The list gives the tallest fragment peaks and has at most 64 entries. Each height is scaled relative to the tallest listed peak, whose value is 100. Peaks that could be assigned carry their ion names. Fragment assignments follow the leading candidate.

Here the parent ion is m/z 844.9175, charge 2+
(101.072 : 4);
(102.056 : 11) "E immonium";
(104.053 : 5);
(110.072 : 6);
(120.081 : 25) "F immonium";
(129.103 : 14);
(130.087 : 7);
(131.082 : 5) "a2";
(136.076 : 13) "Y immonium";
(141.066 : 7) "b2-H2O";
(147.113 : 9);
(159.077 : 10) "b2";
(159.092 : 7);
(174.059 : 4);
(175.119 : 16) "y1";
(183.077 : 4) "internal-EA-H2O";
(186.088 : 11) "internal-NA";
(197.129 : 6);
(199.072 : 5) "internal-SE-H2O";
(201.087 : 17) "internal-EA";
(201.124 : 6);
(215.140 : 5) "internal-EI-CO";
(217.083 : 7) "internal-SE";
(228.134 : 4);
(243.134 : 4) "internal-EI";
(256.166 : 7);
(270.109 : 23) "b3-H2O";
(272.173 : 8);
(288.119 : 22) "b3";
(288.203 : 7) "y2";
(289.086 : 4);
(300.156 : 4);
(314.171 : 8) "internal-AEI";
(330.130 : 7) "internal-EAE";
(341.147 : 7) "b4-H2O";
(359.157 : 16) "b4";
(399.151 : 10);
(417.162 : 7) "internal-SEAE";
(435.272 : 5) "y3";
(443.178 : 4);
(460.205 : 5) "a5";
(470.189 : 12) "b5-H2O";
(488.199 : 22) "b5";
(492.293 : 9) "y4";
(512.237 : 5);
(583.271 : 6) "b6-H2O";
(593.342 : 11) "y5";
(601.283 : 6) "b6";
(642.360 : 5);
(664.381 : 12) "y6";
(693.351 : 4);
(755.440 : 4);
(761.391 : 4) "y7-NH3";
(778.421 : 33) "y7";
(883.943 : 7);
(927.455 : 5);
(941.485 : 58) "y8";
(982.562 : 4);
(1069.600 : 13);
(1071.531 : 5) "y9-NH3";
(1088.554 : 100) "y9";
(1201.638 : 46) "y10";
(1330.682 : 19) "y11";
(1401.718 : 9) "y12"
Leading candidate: ASEAEIFYNATGFLR, probability 0.99
PTMs: none
Theoretical neutral mass: 1687.8206 Da
Precursor mass error: -0.1 ppm
Intensity explained: 79%
Bonds covered: 13 of 14
Neutral mass: 1687.820 Da

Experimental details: The sample was sourced from Homo sapiens. Peptide fragmentation: HCD.